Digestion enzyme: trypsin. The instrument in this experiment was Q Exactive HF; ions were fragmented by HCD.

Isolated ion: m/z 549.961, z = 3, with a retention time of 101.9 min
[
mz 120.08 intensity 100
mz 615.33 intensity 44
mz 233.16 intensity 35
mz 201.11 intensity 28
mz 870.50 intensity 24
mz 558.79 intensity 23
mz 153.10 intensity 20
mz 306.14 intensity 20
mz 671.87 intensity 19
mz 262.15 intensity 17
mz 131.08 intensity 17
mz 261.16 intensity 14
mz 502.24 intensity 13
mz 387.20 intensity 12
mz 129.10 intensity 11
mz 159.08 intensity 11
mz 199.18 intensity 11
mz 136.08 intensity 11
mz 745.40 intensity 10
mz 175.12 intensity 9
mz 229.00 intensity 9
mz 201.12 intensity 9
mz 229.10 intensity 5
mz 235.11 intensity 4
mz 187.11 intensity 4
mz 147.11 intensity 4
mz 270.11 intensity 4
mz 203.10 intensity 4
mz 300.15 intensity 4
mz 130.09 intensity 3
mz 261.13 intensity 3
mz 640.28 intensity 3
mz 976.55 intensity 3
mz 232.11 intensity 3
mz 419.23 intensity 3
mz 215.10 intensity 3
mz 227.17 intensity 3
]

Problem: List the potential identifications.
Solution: {"SAFILLTEPERESR": "99%"}

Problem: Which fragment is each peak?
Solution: immonium F 120.08, y10++ 615.33, FI-CO internal 233.16, y9++ 558.79, b3 306.14, y11++ 671.87, y2 262.15, a2 131.08, FI internal 261.16, y8++ 502.24, y6++ 387.20, b2 159.08, IL-CO internal 199.18, y12++ 745.40, y1 175.12, b4 419.23, IL internal 227.17

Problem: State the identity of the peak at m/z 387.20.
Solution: That's y6++ at m/z 387.20, in other words the last 6 residues (PERESR), charge 2+.

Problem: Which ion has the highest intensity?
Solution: At m/z 120.08 the ion is immonium F, which denotes the immonium ion of phenylalanine.

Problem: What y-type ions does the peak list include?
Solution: y1, y2, y6, y8, y9, y10, y11 and y12.

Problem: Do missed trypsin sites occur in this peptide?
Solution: After R11; 1 in total.